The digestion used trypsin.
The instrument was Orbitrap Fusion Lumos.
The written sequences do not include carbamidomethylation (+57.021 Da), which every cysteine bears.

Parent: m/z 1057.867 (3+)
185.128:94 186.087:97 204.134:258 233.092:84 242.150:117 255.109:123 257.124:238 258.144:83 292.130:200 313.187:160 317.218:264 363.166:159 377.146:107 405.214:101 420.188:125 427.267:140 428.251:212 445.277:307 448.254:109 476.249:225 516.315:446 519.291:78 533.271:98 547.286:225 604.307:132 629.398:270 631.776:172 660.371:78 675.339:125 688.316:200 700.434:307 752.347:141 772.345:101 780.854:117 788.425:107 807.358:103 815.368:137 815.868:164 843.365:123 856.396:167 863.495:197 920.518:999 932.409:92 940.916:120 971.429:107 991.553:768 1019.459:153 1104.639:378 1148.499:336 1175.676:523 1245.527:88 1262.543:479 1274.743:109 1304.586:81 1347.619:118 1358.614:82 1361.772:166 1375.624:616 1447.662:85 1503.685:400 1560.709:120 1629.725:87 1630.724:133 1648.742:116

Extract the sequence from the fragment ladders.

A precursor at m/z 1057.867 with charge 3+ means a neutral mass of 3170.579 Da.

Beginning at water plus a proton (19.018), read the y ions from the C-terminus:
y2 204.134: +185.116 = a gap that fits G + K (order open)
y3 317.218: +113.084 = L/I
y4 445.277: +128.059 = Q
y5 516.315: +71.038 = A
y6 629.398: +113.083 = L/I
y7 700.434: +71.036 = A
y8 863.495: +163.061 = Y
y9 920.518: +57.023 = G
y10 991.553: +71.035 = A
y11 1104.639: +113.086 = L/I
y12 1175.676: +71.037 = A
y13 1274.743: +99.067 = V
y14 1361.772: +87.029 = S
Step from the last y ion to MH+: 1809.81 = an unread stretch

b series read N-terminus first; origin at a proton (1.007):
b 257.124: +256.117 = a gap consistent with Q + Q
b 420.188: +163.064 = Y
b 533.271: +113.083 = L/I
b 604.307: +71.036 = A
b 856.396: +252.089 = a gap that fits D + H (order open)
b 1019.459: +163.063 = Y
b 1148.499: +129.040 = E
b 1262.543: +114.044 = N
b 1375.624: +113.081 = L/I
b 1503.685: +128.061 = Q
b 1560.709: +57.024 = G

Across the two ladders, b 1560.709 to the complement of y 1361.772: 250.11 = a gap that fits S + Y (order open)

Putting the steps together: [256.117 Da]YLA[252.089 Da]YENLQG[250.11 Da]SVALAGYALAQL[185.116 Da]. This is not a full sequence. Read L as L or I.

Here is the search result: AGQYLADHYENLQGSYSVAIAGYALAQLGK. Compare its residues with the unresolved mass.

AGQ accounts for the 256.117 gap (calc. 256.117).
DH accounts for the 252.089 gap (calc. 252.086).
SY accounts for the 250.11 gap (calc. 250.095).
GK accounts for the 185.116 gap (calc. 185.116).
Total: 3170.567 Da calculated, 3170.579 Da from the precursor.

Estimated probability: 0.99
Identified fragments:
y2	204.134
y3	317.218
y4	445.277
y5	516.315
y6	629.398
y7	700.434
y8	863.495
y9	920.518
y10	991.553
y11	1104.639
y12	1175.676
y13	1274.743
y14	1361.772
b3	257.124
b4	420.188
b5	533.271
b6	604.307
b8	856.396
b9	1019.459
b10	1148.499
b11	1262.543
b11^2+	631.776
b12	1375.624
b12^2+	688.316
b13	1503.685
b13^2+	752.347
b14	1560.709
b14^2+	780.854
y4-H2O	427.267
y4-NH3	428.251
b11-NH3	1245.527
b14-NH3^2+	772.345
b15-H2O	1629.725
b15-NH3	1630.724
b15-H2O^2+	815.368
b17-NH3^2+	940.916
int(LA)	185.128
int(GQ)	186.087
int(LQ)	242.150
int(SVA)	258.144
int(QY)	292.130
int(LAQ)	313.187
int(AGYA)	363.166
int(QYL)	405.214
int(QYLA)	476.249
b15-H2O^2+ 13C	815.868